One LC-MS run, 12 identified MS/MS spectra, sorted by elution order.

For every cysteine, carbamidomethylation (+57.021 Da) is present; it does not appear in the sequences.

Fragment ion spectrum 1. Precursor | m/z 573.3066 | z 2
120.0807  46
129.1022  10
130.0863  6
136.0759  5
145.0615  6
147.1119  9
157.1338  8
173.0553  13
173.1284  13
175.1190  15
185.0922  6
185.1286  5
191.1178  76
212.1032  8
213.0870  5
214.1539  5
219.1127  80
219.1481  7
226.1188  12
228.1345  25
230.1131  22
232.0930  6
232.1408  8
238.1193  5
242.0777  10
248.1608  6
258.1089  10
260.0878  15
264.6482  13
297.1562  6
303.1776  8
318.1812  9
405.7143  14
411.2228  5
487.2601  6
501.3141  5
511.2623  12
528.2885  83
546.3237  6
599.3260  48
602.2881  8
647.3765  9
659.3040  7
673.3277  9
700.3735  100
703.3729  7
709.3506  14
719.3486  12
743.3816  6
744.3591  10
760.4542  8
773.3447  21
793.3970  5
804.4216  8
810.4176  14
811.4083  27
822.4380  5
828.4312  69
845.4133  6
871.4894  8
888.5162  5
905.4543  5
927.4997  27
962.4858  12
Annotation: 175.1190: y(1)+ +R | 232.1408: y(2)+ +G | 303.1776: y(3)+ +A | 528.2885: y(5)+ +PQ | 264.6482: y(5)++ | 599.3260: y(6)+ +A | 700.3735: y(7)+ +T | 828.4312: y(8)+ +Q | 927.4997: y(9)+ +V | 219.1127: b(2)+ +AF | 318.1812: b(3)+ +V | 511.2623: y(5)-NH3+ | 810.4176: y(8)-H2O+ | 811.4083: y(8)-NH3+ | 405.7143: y(8)-H2O++ | 191.1178: a(2)+ | 212.1032: internal QT-H2O | 226.1188: internal PQ | 228.1345: internal VQ | 230.1131: internal QT | 297.1562: internal APQ | 120.0807: imm. F
Top candidate: AFVQTAPQAGR
Confidence in the match: 99%
Close rivals: -
Formula: C50H80N16O15
From protein: Uncharacterized protein (Rmet_2243, Q1LL54)
Residues: 11-21
Observed mass: 1144.599 Da
Probable co-eluting peptide: DGSINTM(ox)YTK, 2+, precursor 573.26. Ions: 147.1119: y(1)+ | 173.0553: b(2)+ | 248.1608: y(2)+ | 260.0878: b(3)+ | 411.2228: y(3)+ | 659.3040: y(5)+ | 773.3447: y(6)+

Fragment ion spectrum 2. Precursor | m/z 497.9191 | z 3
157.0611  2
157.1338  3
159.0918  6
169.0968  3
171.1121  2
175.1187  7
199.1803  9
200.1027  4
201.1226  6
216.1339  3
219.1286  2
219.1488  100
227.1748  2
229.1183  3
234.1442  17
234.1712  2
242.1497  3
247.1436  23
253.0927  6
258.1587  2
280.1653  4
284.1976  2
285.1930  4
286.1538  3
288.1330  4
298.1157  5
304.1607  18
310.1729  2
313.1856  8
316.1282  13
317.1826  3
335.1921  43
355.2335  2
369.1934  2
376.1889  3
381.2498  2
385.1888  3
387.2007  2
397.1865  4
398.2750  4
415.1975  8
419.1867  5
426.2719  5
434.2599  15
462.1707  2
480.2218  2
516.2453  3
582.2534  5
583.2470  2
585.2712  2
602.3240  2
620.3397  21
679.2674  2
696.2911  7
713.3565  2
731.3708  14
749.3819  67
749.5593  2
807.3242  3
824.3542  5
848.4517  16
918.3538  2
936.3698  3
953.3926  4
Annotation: 175.1187: y(1)+ +R | 304.1607: y(2)+ +E | 419.1867: y(3)+ +D | 582.2534: y(4)+ +Y | 696.2911: y(5)+ +N | 824.3542: y(6)+ +Q | 953.3926: y(7)+ +E | 227.1748: b(2)+ +IL | 284.1976: b(3)+ +G | 355.2335: b(4)+ +A | 426.2719: b(5)+ +A | 286.1538: y(2)-H2O+ | 679.2674: y(5)-NH3+ | 807.3242: y(6)-NH3+ | 936.3698: y(7)-NH3+ | 199.1803: a(2)+ | 398.2750: a(5)+
Top candidate: ILGAAIEQNYDER
Confidence in the match: 99%
Close rivals: -
Formula: C64H102N18O23
From protein: Proline--tRNA ligase (proS, Q1LIQ4)
Residues: 452-464
Observed mass: 1490.735 Da
Probable co-eluting peptide: FVEWVTSK, 2+, precursor 498.26. Ions: 234.1442: y(2)+ | 247.1436: b(2)+ | 335.1921: y(3)+ | 376.1889: b(3)+ | 434.2599: y(4)+ | 620.3397: y(5)+ | 749.3819: y(6)+ | 848.4517: y(7)+

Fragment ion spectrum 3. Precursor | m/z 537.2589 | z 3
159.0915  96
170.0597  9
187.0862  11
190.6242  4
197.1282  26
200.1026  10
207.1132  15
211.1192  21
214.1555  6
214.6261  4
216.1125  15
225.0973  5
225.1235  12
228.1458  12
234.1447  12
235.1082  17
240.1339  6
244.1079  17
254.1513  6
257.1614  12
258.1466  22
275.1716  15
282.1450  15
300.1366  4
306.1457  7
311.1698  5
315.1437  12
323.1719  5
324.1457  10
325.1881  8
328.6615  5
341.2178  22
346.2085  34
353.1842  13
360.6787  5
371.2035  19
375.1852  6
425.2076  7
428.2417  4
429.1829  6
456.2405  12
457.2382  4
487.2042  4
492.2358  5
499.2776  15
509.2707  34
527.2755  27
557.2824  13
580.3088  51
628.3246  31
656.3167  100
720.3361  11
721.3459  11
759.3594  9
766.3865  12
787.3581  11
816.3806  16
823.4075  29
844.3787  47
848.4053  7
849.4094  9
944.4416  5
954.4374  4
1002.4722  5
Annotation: 275.1716: y(2)+ +QK | 346.2085: y(3)+ +A | 509.2707: y(4)+ +Y | 580.3088: y(5)+ +A | 766.3865: y(6)+ +W | 823.4075: y(7)+ +G | 228.1458: b(2)+ +AR | 456.2405: b(4)+ +PM | 527.2755: b(5)+ +A | 656.3167: b(6)+ +E | 328.6615: b(6)++ | 787.3581: b(7)+ +M | 844.3787: b(8)+ +G | 257.1614: y(2)-H2O+ | 258.1466: y(2)-NH3+ | 282.1450: y(5)-NH3++ | 375.1852: y(6)-NH3++ | 211.1192: b(2)-NH3+ | 428.2417: a(4)+ | 499.2776: a(5)+ | 628.3246: a(6)+ | 759.3594: a(7)+ | 816.3806: a(8)+ | 200.1026: internal AQ | 207.1132: internal AY-CO | 216.1125: internal GW-CO | 235.1082: internal AY | 244.1079: internal GW | 300.1366: internal PMA | 306.1457: internal AYA | 315.1437: internal GWA | 429.1829: internal PMAE | 159.0915: imm. W
Top candidate: ARPMAEMGWAYAQK
Confidence in the match: 99%
Close rivals: -
Formula: C71H108N20O19S2
From protein: Aminoglycoside phosphotransferase (Rmet_0972, Q1LPR8)
Residues: 342-355
Observed mass: 1608.755 Da

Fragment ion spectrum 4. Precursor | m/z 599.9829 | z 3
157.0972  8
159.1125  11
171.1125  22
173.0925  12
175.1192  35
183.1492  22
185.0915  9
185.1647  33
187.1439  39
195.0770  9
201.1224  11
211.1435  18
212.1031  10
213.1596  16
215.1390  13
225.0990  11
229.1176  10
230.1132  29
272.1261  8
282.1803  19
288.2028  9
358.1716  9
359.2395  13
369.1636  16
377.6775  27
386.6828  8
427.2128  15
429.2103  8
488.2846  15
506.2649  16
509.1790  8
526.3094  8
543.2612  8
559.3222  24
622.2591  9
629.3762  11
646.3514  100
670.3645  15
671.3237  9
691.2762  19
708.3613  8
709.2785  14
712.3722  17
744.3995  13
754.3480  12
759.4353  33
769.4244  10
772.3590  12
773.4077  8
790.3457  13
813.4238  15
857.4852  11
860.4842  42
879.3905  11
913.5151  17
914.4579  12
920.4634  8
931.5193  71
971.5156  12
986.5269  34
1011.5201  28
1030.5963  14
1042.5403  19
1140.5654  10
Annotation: 175.1192: y(1)+ +R | 288.2028: y(2)+ +L | 670.3645: y(6)+ | 769.4244: y(7)+ +V | 971.5156: y(9)+ +AM | 1042.5403: y(10)+ +A | 813.4238: y(16)++ | 173.0925: b(2)+ +AT | 712.3722: y(14)-H2O++
Top candidate: ATPSSVNVAAMVGHSTLR
Confidence in the match: 90%
Close rivals: -
Formula: C75H128N24O25S
From protein: N-acyl-D-amino-acid deacylase (Rmet_5093, Q1LD24)
Residues: 145-162
Observed mass: 1796.927 Da
Probable co-eluting peptide: IVELDAAQLAR, 2+, precursor 599.84. Ions: 213.1596: b(2)+ | 359.2395: y(3)+ | 629.3762: y(6)+ | 744.3995: y(7)+ | 857.4852: y(8)+ | 986.5269: y(9)+

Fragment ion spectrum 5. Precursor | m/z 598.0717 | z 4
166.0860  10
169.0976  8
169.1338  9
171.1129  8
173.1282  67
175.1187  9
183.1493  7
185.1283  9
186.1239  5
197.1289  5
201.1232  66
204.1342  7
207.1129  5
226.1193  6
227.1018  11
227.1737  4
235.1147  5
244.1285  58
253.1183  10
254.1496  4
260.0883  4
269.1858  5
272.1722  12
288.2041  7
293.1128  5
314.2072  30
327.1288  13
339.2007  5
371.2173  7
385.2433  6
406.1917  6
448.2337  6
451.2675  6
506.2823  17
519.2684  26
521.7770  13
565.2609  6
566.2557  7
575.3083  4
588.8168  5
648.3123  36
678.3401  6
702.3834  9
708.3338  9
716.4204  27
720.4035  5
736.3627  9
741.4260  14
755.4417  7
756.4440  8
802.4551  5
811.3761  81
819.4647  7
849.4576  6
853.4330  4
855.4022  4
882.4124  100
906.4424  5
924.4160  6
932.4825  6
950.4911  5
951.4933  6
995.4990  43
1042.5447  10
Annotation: 175.1187: y(1)+ +R | 272.1722: y(2)+ +P | 506.2823: y(4)+ +PH | 716.4204: y(6)+ +PL | 1042.5447: y(9)+ +PND | 521.7770: y(9)++ | 736.3627: y(14)++ | 227.1737: b(2)+ +IL | 314.2072: b(3)+ +S | 451.2675: b(4)+ +H | 720.4035: b(7)+ +PAT | 819.4647: b(8)+ +V | 702.3834: b(7)-H2O+
Top candidate: ILSHPATVVGSDGLPNDPLPHPR
Confidence in the match: 99%
Close rivals: -
Formula: C106H169N31O32
From protein: D-aminoacylase (N-acyl-D-amino-acid deacylase) (Rmet_4772, Q1LDZ2)
Residues: 356-378
Observed mass: 2388.258 Da

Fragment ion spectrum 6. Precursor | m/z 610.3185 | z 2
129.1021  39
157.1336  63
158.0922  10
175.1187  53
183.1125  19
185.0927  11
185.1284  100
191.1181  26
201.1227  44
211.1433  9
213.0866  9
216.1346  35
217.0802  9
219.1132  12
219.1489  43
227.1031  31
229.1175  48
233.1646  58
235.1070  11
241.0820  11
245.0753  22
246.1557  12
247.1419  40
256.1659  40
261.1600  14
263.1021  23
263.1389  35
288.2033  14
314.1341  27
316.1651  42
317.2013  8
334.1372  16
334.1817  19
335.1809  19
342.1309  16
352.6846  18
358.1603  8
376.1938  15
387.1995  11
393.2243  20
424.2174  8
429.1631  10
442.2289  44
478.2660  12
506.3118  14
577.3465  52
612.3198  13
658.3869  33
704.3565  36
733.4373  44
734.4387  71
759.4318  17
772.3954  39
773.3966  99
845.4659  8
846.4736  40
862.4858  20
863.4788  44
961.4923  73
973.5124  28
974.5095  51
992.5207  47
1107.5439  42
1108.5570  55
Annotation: 175.1187: y(1)+ +R | 246.1557: y(2)+ +A | 393.2243: y(3)+ +F | 506.3118: y(4)+ +L | 577.3465: y(5)+ +A | 733.4373: y(7)+ +GV | 862.4858: y(8)+ +E | 229.1175: b(2)+ +LD | 358.1603: b(3)+ +E | 158.0922: y(1)-NH3+ | 376.1938: y(3)-NH3+ | 973.5124: y(9)-H2O+ | 201.1227: a(2)+
Top candidate: LDEEGVALFAR
Confidence in the match: 99%
Close rivals: -
Formula: C54H86N14O18
From protein: Hydroxydechloroatrazine ethylaminohydrolase, AtzB (Hydroxyatrazine hydrolase) (atzB, Q1LP54)
Residues: 284-294
Observed mass: 1218.622 Da

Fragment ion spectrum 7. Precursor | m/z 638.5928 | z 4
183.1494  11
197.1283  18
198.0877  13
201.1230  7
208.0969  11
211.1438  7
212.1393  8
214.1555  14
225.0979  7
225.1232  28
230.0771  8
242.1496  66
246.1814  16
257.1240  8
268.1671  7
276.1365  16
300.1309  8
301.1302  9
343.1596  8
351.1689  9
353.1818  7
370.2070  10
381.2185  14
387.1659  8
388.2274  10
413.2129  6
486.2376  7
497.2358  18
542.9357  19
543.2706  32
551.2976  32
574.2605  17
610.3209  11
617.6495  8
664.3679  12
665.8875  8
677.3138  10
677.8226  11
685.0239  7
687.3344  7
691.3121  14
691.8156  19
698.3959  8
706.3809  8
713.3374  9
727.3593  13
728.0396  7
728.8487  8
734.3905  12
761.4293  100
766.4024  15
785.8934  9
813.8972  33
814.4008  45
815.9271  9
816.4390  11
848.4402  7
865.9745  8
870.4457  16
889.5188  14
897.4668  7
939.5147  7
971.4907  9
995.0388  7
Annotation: 388.2274: y(4)+ | 551.2976: y(5)+ +Y | 664.3679: y(6)+ +I | 761.4293: y(7)+ +P | 381.2185: y(7)++ | 889.5188: y(8)+ +K | 766.4024: y(14)++ | 897.4668: y(16)++ +VY | 610.3209: y(21)++++ | 242.1496: b(2)+ +LQ | 225.1232: b(2)-NH3+ | 214.1555: a(2)+ | 370.2070: internal QLQ
Top candidate: LQLQQFVYHSGTLM(ox)KPIYAAAR
Confidence in the match: 90%
Close rivals: -
Formula: C117H183N31O31S
From protein: Fused malic enzyme oxidoreductase phosphotransacetylase (maeB1, Q1LIV8)
Residues: 520-541
Observed mass: 2550.342 Da

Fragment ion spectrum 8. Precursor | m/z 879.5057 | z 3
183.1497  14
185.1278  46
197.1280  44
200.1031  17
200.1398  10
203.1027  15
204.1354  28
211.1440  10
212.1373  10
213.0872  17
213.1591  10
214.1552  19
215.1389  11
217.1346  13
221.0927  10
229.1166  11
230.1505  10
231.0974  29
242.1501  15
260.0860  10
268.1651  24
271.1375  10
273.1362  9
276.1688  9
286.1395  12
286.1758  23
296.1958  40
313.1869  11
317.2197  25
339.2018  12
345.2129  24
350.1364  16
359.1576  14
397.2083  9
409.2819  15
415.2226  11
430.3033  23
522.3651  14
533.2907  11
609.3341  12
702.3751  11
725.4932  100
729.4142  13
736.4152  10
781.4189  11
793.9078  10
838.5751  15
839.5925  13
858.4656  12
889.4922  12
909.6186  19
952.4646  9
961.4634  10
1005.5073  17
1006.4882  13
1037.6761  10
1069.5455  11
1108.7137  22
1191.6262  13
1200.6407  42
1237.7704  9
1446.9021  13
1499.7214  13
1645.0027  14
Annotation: 204.1354: y(2)+ +GK | 317.2197: y(3)+ +L | 430.3033: y(4)+ +L | 725.4932: y(7)+ +PVV | 838.5751: y(8)+ +I | 909.6186: y(9)+ +A | 1037.6761: y(10)+ +Q | 1108.7137: y(11)+ +A | 1446.9021: y(14)+ +PIQ | 1645.0027: y(16)+ +PT | 185.1278: b(2)+ +AL | 286.1758: b(3)+ +T | 415.2226: b(4)+ +E | 268.1651: b(3)-H2O+ | 397.2083: b(4)-H2O+ | 296.1958: internal PVV | 313.1869: internal IQA | 339.2018: internal PIQ | 359.1576: internal TEQ | 409.2819: internal IPVV | 522.3651: internal PVVLL | 609.3341: internal PIQAQA
Top candidate: ALTEQGYTKPTPIQAQAIPVVLLGK
Confidence in the match: 99%
Close rivals: -
Formula: C121H202N30O35
From protein: DEAD-box ATP-dependent RNA helicase RhpA (rhlE, Q1LK67)
Residues: 87-111
Observed mass: 2635.495 Da

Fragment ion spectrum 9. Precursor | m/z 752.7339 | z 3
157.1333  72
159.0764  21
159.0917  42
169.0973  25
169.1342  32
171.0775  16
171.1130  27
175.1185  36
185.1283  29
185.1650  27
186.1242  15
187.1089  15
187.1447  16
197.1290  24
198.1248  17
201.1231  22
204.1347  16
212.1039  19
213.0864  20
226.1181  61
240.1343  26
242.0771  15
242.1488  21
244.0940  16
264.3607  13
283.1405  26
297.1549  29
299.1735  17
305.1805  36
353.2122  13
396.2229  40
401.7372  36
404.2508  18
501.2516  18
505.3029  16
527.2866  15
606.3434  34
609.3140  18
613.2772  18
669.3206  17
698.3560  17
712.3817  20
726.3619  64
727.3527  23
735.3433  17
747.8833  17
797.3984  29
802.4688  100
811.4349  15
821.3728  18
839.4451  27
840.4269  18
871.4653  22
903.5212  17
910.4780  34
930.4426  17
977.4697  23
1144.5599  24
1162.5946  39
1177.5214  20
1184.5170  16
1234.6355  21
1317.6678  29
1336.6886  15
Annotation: 204.1347: y(2)+ +GK | 305.1805: y(3)+ +T | 404.2508: y(4)+ +V | 505.3029: y(5)+ +T | 606.3434: y(6)+ +T | 353.2122: y(7)++ +V | 802.4688: y(8)+ +P | 401.7372: y(8)++ | 903.5212: y(9)+ +T | 1162.5946: y(12)+ +GSD | 185.1283: b(2)+ +AL | 797.3984: b(8)+ | 910.4780: b(9)+ +L | 186.1242: y(2)-H2O+ | 187.1089: y(2)-NH3+ | 157.1333: a(2)+ | 242.1488: internal LAG | 297.1549: internal PQA | 299.1735: internal QAV | 396.2229: internal PQAV | 613.2772: internal PQAVCG
Top candidate: ALPQAVCGLLAGSDTPVTTVTGK
Confidence in the match: 99%
Close rivals: -
Formula: C97H166N26O33S
From protein: Nucleoside phosphorylase (Rmet_4147, Q1LFR2)
Residues: 83-105
Observed mass: 2255.180 Da

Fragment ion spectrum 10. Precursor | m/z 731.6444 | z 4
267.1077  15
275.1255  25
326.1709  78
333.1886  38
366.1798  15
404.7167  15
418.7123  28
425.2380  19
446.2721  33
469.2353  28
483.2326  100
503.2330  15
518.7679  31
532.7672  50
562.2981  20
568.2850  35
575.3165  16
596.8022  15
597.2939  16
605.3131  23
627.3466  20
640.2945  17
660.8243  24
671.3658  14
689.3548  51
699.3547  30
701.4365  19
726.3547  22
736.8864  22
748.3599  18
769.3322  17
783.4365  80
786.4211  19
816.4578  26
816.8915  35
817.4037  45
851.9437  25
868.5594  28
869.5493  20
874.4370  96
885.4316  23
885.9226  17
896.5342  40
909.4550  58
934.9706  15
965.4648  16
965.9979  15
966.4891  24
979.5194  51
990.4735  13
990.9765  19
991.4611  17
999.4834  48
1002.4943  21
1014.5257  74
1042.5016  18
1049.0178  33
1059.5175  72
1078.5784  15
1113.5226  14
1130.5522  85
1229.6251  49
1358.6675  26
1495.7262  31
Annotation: 736.8864: y(13)++ | 786.4211: y(14)++ +V | 851.9437: y(15)++ +M | 909.4550: y(16)++ +D | 965.9979: y(17)++ +I | 1014.5257: y(18)++ +P | 627.3466: b(5)+ | 783.4365: b(7)+ +VG
Top candidate: RIEEVVGIPIDMVSTGPDRDETILLR
Confidence in the match: 90%
Close rivals: -
Formula: C126H215N35O42S
From protein: Adenylosuccinate synthetase (purA, Q1LLK1)
Residues: 416-441
Observed mass: 2922.548 Da

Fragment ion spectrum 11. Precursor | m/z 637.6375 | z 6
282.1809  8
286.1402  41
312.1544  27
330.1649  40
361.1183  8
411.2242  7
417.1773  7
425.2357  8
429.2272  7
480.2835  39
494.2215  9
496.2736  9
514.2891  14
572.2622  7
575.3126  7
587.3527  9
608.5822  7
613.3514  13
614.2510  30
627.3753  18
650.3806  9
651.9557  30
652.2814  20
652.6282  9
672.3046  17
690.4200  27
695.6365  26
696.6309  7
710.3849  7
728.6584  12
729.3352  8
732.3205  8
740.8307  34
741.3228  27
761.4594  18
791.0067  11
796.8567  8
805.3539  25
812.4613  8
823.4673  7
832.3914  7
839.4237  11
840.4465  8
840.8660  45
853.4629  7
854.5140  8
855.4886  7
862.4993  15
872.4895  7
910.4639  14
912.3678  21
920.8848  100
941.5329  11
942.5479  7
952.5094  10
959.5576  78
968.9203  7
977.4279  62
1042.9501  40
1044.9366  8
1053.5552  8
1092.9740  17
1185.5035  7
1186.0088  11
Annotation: 572.2622: y(8)++ | 672.3046: y(10)++ +AE | 740.8307: y(11)++ +H | 494.2215: y(11)+++ | 805.3539: y(12)++ +E | 840.8660: y(13)++ +A | 920.8848: y(14)++ +C | 614.2510: y(14)+++ | 977.4279: y(15)++ +I | 651.9557: y(15)+++ | 1042.9501: y(16)++ +M | 695.6365: y(16)+++ | 728.6584: y(17)+++ +V | 1185.5035: y(19)++ +GE | 330.1649: b(3)+ +DIT | 732.3205: y(5)-NH3+ | 912.3678: y(14)-NH3++ | 968.9203: y(15)-NH3++ | 312.1544: b(3)-H2O+ | 425.2357: b(4)-H2O+ | 282.1809: internal PLA | 286.1402: internal VGE | 361.1183: internal CAE | 411.2242: internal PLAE | 1186.0088: y(19)++ isotope
Top candidate: DITLDQGKPLAEAVGEVMICAEHAEWHAEECRR
Confidence in the match: 90%
Close rivals: -
Formula: C161H254N48O54S3
From protein: Succinate-semialdehyde dehydrogenase (gabD, Q1LG97)
Residues: 87-119
Observed mass: 3819.781 Da

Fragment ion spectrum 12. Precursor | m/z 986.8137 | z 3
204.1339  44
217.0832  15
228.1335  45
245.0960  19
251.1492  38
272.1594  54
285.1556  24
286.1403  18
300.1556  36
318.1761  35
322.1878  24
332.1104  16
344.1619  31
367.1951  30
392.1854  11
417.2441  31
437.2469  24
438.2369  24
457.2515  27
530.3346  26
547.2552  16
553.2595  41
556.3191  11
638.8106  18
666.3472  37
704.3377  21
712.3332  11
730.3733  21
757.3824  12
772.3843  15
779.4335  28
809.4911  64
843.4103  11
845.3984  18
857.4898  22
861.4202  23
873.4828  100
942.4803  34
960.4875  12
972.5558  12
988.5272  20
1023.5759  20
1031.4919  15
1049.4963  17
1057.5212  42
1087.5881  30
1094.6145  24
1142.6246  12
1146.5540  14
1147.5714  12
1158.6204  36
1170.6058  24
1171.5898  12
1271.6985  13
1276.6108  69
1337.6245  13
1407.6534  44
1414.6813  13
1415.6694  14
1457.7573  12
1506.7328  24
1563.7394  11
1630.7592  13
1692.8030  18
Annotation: 204.1339: y(2)+ +GK | 367.1951: y(3)+ +Y | 438.2369: y(4)+ +A | 553.2595: y(5)+ +D | 666.3472: y(6)+ +L | 779.4335: y(7)+ +L | 942.4803: y(8)+ +Y | 1057.5212: y(9)+ +D | 1170.6058: y(10)+ +I | 1414.6813: y(12)+ +DE | 1630.7592: y(14)+ +SE | 272.1594: b(3)+ +SAL | 772.3843: b(8)+ | 843.4103: b(9)+ +A | 1031.4919: b(11)+ +MG | 1049.4963: y(19)-H2O++ | 286.1403: internal VDA | 300.1556: internal LDA | 332.1104: internal SED | 392.1854: internal IDY
Top candidate: SALVDANTAMGLALSEDEIDYLLDAYGK
Confidence in the match: 99%
Close rivals: -
Formula: C129H204N30O47S
From protein: Phosphoribosylformylglycinamidine synthase (purL, Q1LM77)
Residues: 177-204
Observed mass: 2957.419 Da

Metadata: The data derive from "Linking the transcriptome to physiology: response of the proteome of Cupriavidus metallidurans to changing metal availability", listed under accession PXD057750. The sample derives from Cupriavidus metallidurans CH34. Experimental condition: medium: Tris-buffered mineral salt medium with sodium gluconate. Digestion protease: trypsin. Instrument = Orbitrap Exploris 480; fragmentation = HCD.